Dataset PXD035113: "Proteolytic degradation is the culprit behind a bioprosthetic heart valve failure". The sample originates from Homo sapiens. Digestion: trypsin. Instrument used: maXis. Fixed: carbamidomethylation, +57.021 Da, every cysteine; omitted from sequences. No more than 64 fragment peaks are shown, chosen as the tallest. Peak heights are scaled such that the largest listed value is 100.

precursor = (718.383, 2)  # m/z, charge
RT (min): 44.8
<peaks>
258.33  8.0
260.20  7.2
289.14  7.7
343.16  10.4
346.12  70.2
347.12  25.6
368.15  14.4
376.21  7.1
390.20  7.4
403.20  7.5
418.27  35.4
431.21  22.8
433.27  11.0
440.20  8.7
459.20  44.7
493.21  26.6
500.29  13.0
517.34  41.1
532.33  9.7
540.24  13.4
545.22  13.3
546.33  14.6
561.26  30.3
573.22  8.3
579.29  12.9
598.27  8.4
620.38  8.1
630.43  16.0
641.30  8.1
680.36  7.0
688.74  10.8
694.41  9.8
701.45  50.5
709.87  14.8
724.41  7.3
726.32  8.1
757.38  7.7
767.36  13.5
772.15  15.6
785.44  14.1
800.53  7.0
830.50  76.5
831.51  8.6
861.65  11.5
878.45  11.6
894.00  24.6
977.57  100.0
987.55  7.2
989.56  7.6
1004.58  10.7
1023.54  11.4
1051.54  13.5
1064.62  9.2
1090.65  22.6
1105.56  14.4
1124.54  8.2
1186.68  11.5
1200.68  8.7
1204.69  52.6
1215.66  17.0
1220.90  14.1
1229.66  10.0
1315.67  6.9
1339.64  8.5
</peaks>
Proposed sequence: CANLFEALVGTLK
Confidence: near certain
Modified residues: only the fixed ones
Molecular formula: C64H106N16O19S
Theoretical neutral mass: 1434.7541 Da
Share of listed intensity explained: 48%
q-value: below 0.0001
Order not shown by the fragments: C1-A2, A7-L8, G10-T11, L12-K13
Peak assignments:
<peaks>
258.33  8.0 [none]
260.20  7.2 [y2]
289.14  7.7 [none]
343.16  10.4 [none]
346.12  70.2 [b3]
347.12  25.6 [none]
368.15  14.4 [none]
376.21  7.1 [none]
390.20  7.4 [none]
403.20  7.5 [none]
418.27  35.4 [y4]
431.21  22.8 [a4]
433.27  11.0 [none]
440.20  8.7 [none]
459.20  44.7 [b4]
493.21  26.6 [none]
500.29  13.0 [none]
517.34  41.1 [y5]
532.33  9.7 [none]
540.24  13.4 [none]
545.22  13.3 [none]
546.33  14.6 [none]
561.26  30.3 [none]
573.22  8.3 [none]
579.29  12.9 [none]
598.27  8.4 [none]
620.38  8.1 [none]
630.43  16.0 [none]
641.30  8.1 [none]
680.36  7.0 [none]
688.74  10.8 [none]
694.41  9.8 [none]
701.45  50.5 [y7]
709.87  14.8 [p-NH3++]
724.41  7.3 [none]
726.32  8.1 [none]
757.38  7.7 [none]
767.36  13.5 [none]
772.15  15.6 [none]
785.44  14.1 [none]
800.53  7.0 [none]
830.50  76.5 [y8]
831.51  8.6 [none]
861.65  11.5 [none]
878.45  11.6 [none]
894.00  24.6 [none]
977.57  100.0 [y9]
987.55  7.2 [none]
989.56  7.6 [none]
1004.58  10.7 [none]
1023.54  11.4 [none]
1051.54  13.5 [none]
1064.62  9.2 [none]
1090.65  22.6 [y10]
1105.56  14.4 [none]
1124.54  8.2 [none]
1186.68  11.5 [y11-H2O]
1200.68  8.7 [none]
1204.69  52.6 [y11]
1215.66  17.0 [none]
1220.90  14.1 [none]
1229.66  10.0 [none]
1315.67  6.9 [none]
1339.64  8.5 [none]
</peaks>